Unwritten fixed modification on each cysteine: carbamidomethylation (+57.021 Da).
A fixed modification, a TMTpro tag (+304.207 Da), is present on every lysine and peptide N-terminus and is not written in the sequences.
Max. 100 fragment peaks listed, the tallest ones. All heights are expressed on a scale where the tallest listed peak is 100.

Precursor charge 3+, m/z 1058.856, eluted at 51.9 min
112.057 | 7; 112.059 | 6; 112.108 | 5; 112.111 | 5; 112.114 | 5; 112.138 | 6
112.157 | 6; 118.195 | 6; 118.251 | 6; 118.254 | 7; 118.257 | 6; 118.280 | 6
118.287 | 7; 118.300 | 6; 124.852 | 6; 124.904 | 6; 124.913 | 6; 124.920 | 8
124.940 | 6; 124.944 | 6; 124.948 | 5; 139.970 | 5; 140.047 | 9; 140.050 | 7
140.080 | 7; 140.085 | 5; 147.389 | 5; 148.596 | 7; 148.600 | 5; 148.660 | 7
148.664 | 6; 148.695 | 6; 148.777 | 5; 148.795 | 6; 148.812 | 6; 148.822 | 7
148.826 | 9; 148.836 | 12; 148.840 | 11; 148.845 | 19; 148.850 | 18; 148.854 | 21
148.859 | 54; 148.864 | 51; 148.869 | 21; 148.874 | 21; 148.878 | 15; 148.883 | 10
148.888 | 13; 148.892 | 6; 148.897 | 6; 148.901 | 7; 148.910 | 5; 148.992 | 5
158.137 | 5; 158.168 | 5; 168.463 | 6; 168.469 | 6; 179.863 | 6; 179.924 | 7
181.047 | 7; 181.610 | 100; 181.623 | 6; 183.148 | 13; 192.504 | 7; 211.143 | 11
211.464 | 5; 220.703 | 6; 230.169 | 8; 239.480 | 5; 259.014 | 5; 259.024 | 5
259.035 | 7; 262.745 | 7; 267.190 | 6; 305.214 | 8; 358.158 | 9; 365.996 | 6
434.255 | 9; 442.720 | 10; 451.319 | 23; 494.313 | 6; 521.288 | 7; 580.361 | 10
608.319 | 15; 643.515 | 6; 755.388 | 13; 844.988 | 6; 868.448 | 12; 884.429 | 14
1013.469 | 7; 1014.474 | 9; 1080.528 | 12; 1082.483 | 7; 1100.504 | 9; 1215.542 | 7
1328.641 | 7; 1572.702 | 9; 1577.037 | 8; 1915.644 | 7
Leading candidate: ESSFEESNIEDPLIVTPDCQEK, 90%
Modifications: only the fixed ones
Calculated mass: 3173.5571 Da
Matched intensity: 15%
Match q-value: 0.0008
Protein: Serine/threonine-protein kinase greatwall (MASTL, Q96GX5)
Residues: 596-617
Organism: Homo sapiens
Precursor neutral mass: 3173.546 Da
Residues the ladder does not order: N8-T16, P17-D18, C19-Q20
Labelled peaks:
451.319  y1
608.319  b3
884.429  b5
755.388  b4
1080.528  y6
868.448  y4
580.361  y2
1100.504  b7
434.255  b1
305.214  intact tag
1082.483  b7-H2O
1013.469  b6
521.288  b2

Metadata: The origin of the sample is Homo sapiens. The sample: material: Merkel cell carcinoma cells. Proteolytic enzyme: trypsin. Acquisition: HCD on Orbitrap Eclipse.